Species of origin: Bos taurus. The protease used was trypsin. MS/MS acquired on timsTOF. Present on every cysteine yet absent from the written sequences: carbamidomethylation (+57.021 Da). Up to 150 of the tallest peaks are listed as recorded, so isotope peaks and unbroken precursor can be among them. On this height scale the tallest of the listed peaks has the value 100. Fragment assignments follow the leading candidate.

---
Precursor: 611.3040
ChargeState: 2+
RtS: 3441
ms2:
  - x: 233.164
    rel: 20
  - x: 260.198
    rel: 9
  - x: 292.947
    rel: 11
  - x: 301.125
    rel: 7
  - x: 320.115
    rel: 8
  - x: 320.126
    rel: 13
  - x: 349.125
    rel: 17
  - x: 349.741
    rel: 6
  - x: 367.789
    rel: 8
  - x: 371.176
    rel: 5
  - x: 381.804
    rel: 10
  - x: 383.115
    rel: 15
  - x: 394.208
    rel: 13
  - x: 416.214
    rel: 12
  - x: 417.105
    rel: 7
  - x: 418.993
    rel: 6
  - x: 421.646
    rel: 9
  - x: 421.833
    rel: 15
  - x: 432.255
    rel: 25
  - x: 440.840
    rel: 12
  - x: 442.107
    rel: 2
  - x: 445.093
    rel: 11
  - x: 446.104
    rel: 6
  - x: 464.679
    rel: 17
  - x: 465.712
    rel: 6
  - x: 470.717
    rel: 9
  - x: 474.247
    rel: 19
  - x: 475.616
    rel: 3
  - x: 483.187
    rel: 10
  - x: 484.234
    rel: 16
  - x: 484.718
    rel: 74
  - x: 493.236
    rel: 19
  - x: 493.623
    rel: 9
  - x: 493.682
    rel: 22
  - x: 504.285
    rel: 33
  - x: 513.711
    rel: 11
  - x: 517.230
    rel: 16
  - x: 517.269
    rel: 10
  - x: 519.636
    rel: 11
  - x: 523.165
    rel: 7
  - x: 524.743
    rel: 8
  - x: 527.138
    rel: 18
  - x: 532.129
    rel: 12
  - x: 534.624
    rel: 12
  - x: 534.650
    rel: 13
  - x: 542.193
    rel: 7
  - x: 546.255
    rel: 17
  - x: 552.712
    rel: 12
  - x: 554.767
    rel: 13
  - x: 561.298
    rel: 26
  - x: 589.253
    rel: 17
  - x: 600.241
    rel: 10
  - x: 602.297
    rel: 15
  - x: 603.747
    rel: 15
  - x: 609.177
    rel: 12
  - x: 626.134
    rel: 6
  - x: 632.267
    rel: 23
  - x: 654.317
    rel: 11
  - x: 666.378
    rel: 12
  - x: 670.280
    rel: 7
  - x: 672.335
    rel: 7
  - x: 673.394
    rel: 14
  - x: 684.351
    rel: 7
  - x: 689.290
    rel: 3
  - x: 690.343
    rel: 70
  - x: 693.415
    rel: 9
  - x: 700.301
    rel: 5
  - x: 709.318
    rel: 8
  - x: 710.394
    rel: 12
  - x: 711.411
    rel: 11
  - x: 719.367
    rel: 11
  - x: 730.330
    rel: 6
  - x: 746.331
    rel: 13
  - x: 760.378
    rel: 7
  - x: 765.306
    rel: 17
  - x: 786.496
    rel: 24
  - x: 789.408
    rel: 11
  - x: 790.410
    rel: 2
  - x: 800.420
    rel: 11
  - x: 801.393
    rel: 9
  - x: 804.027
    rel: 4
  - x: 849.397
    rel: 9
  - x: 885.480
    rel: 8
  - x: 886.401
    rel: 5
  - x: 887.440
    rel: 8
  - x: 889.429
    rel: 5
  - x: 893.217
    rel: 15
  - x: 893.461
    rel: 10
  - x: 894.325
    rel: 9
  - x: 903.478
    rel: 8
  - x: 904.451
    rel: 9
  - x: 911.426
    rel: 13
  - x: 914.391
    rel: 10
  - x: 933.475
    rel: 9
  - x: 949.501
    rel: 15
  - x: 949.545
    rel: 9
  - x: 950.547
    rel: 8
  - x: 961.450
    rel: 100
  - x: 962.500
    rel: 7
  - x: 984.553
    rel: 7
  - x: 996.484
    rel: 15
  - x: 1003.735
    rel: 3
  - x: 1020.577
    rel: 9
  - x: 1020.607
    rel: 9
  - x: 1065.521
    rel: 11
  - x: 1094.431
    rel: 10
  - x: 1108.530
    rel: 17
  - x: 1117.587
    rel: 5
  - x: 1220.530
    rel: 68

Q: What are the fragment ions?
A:
ion	m/z
y(4)	432.255
y(5) +E	561.298
y(6) +E	690.343
y(7) +V	789.408
y(8) +D	904.451
y(9) +G	961.450
y(10) +F	1108.530
y(10)++	554.767
y(6)-H2O	672.335
y(10)-NH3++	546.255
a(2)	233.164
precursor-H2O++	602.297
int. FGD	320.126
y(7) iso1	790.410

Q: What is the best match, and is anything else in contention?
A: LFGDVEESLGR 0.99

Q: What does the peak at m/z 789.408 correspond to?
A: The ion at m/z 789.408 is y(7), corresponding to the last 7 residues (VEESLGR), charge 1+.

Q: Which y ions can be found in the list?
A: y4, y5, y6, y7, y8, y9 and y10.